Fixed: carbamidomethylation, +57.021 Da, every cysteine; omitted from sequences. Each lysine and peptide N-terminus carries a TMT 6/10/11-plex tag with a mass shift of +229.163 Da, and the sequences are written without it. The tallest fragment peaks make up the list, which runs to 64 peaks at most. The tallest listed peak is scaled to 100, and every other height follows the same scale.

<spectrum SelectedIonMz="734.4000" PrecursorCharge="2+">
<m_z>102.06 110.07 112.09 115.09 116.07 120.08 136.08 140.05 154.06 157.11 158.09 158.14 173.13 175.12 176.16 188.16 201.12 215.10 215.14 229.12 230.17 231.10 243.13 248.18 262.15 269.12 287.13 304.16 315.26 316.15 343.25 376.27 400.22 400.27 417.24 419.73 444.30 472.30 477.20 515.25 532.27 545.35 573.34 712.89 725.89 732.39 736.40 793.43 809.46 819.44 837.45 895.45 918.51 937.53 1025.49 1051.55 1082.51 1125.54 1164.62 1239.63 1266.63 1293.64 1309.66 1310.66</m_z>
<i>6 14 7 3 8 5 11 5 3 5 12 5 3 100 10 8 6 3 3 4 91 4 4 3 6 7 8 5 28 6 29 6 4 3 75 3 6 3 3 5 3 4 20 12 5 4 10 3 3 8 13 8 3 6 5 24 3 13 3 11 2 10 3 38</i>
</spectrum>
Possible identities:
1. ITEYTVDLER, probability 99%
Formula: C62[13C]4H107N14[15N]O22
Calculated mass: 1466.7820 Da
Explained intensity: 74%
Backbone bonds with an ion: 9 of 9
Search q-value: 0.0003
Protein's organism: Nematostella vectensis
Precursor neutral mass: 1466.785 Da
Order not shown by the fragments: none
Labelled peaks: y1 175.12 | y2 304.16 | y3 417.24 | y4 532.27 | y6 732.39 | y7 895.45 | y9 1125.54 | b1 343.25 | b2 444.30 | b3 573.34 | b4 736.40 | b5 837.45 | b7 1051.55 | y1-H2O 157.11 | y1-NH3 158.09 | y2-NH3 287.13 | y3-NH3 400.22 | y4-NH3 515.25 | b5-H2O 819.44 | b6-H2O 918.51 | a1 315.26 | a3 545.35 | a5 809.46 | prec-NH3²⁺ 725.89 | internal TV-CO 173.13 | internal TV 201.12 | internal VD 215.10 | internal LE-CO 215.14 | internal DL 229.12 | internal TE 231.10 | internal LE 243.13 | internal TVD 316.15 | immonium E 102.06 | immonium R-NH3 112.09 | immonium Y 136.08 | whole tag 230.17

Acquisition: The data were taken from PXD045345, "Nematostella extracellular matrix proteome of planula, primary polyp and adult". Sample origin: Nematostella vectensis. Sample details: material: decellularized mesoglea (extracellular matrix). Digestion: trypsin. The data come from Q Exactive.